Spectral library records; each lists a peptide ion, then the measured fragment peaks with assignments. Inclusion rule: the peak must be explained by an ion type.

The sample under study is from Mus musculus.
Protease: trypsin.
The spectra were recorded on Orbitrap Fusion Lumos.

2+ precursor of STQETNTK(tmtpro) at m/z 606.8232
161.092	139	a2+
171.076	499	b2-H2O+
188.103	87	internal-TN-CO
189.087	158	b2+
212.103	146	internal-TQ-H2O
213.087	130	internal-ET-H2O
216.098	90	internal-TN
230.113	276	internal-TQ
231.097	34	internal-ET
258.108	314	internal-QE
299.135	303	b3-H2O+
305.214	186	cleaved tag
317.145	115	b3+
341.145	131	internal-TQE-H2O
359.156	120	internal-TQE
375.719	56	y4-NH3++
428.177	76	b4-H2O+
446.188	104	b4+
451.320	999	y1+
503.778	143	y6-H2O++
534.357	107	y2-H2O+
552.367	789	y2+
648.399	112	y3-H2O+
649.383	235	y3-NH3+
666.410	690	y3+
749.447	109	y4-H2O+
750.430	163	y4-NH3+
767.457	743	y4+
878.489	177	y5-H2O+
879.474	94	y5-NH3+
896.499	316	y5+
1007.530	59	y6-NH3+
1024.556	27	y6+
P(correct): 0.99

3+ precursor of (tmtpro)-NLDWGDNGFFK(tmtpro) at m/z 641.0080
120.081	617	immonium F
159.091	254	immonium W
172.071	37	internal-NG
201.123	38	internal-LD-CO
229.118	36	internal-LD
230.077	26	internal-DN
287.098	49	internal-GDN
305.214	217	cleaved tag
344.120	41	internal-GDNG
419.257	250	b1+
451.319	999	y1+
504.346	43	a2+
532.340	169	b2+
598.387	850	y2+
630.340	25	b3-NH3+
647.367	899	b3+
745.456	72	y3+
802.477	65	y4+
805.450	74	a4+
833.445	140	b4+
890.467	81	b5+
1005.493	124	b6+
1119.536	43	b7+
1158.547	37	b8-H2O+
1159.536	26	b8-NH3+
1176.557	223	b8+
P(correct): 0.99

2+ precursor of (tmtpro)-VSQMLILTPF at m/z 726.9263
120.080	59	immonium F
166.086	20	y1+
171.112	35	internal-TP-CO
181.097	19	internal-TP-H2O
187.144	12	internal-LT-CO
199.107	26	internal-TP
199.180	36	internal-LI-CO
215.139	46	internal-LT
216.097	13	internal-SQ
227.175	30	internal-LI
263.138	698	y2+
305.214	56	cleaved tag
328.222	13	internal-ILT
364.186	46	y3+
376.287	55	a1+
404.282	213	b1+
459.260	16	y4-H2O+
473.304	24	b2-H2O+
491.314	80	b2+
591.378	34	a3+
601.362	48	b3-H2O+
619.372	618	b3+
722.418	84	a4+
732.401	11	b4-H2O+
750.412	999	b4+
835.501	92	a5+
846.469	17	b5-NH3+
863.496	851	b5+
948.585	33	a6+
976.580	264	b6+
1089.663	49	b7+
P(correct): 0.99

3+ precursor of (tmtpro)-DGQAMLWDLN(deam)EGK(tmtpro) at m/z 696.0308
159.091	419	immonium W
305.214	205	cleaved tag
392.246	24	a1+
415.197	71	internal-LWD
420.240	450	b1+
451.319	453	y1+
477.262	30	b2+
508.340	425	y2+
577.325	34	a3+
605.320	318	b3+
619.372	80	y3-H2O+
637.383	200	y3+
648.362	85	a4+
676.357	999	b4+
752.409	271	y4+
779.402	128	a5+
807.396	769	b5+
865.492	68	y5+
892.486	62	a6+
920.480	380	b6+
980.518	101	y6+
1106.560	43	b7+
1166.602	26	y7+
1221.584	75	b8+
P(correct): 0.99

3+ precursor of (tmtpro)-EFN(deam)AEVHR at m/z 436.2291
110.071	388	immonium H
112.087	56	immonium R-NH3
120.080	893	immonium F
156.592	97	y2++
157.108	32	y1-H2O+
158.092	187	y1-NH3+
159.076	81	internal-N(deam)A-CO
173.092	38	internal-AE-CO
175.119	940	y1+
187.071	47	internal-N(deam)A
201.087	38	internal-AE
206.126	38	y3++
209.139	24	internal-VH-CO
237.134	78	internal-VH
263.102	74	internal-FN(deam)
295.151	161	y2-NH3+
305.214	358	cleaved tag
312.177	283	y2+
348.166	50	internal-EVH-H2O
366.176	48	internal-EVH
394.219	52	y3-NH3+
406.261	301	a1+
411.245	355	y3+
434.256	999	b1+
522.277	180	y4-H2O+
523.260	29	y4-NH3+
540.288	377	y4+
553.329	82	a2+
563.314	64	b2-H2O+
581.325	159	b2+
593.315	23	y5-H2O+
594.299	31	y5-NH3+
611.325	302	y5+
696.350	469	b3+
709.325	44	y6-NH3+
726.352	140	y6+
767.387	45	b4+
873.420	21	y7+
896.431	20	b5+
P(correct): 0.99